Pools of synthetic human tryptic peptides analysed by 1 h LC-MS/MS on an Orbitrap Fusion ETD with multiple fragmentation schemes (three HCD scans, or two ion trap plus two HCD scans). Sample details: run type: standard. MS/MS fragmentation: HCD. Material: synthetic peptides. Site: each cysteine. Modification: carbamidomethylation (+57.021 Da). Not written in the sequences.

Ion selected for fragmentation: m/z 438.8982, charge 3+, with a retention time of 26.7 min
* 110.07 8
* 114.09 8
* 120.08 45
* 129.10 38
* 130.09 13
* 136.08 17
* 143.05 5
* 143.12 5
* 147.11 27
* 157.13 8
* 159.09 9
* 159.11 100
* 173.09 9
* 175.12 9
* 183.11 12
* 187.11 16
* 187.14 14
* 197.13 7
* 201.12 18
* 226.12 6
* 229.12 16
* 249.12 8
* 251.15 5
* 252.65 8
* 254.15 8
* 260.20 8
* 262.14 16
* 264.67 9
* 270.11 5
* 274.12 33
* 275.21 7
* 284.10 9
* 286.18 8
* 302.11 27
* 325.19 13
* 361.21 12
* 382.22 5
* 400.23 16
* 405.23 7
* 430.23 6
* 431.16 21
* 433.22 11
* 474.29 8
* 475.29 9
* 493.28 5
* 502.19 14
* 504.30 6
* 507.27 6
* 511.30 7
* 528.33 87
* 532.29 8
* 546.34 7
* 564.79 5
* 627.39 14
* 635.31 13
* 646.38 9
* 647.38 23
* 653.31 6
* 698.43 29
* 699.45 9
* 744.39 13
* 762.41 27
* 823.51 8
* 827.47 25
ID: SVDWEAVPQRK
Reliability: very strong
Competing matches: nothing close
Mods: none | Formula: C58H91N17O18 | Calculated monoisotopic mass: 1313.6728 Da | Precursor error: -0.0 ppm | Bond coverage: 6 of 10 | Order taken from the database: S1-V2, D3-W4, P8-R10
Peak identities: [(147.11, "y1"), (528.33, "y4"), (264.67, "y4 2+"), (627.39, "y5"), (698.43, "y6"), (827.47, "y7"), (564.79, "y9 2+"), (187.11, "b2"), (129.10, "y1-H2O"), (130.09, "y1-NH3"), (511.30, "y4-NH3"), (159.11, "a2"), (325.19, "internal VPQ"), (382.22, "internal PQR"), (431.16, "internal DWE"), (502.19, "internal DWEA"), (159.09, "immonium W")]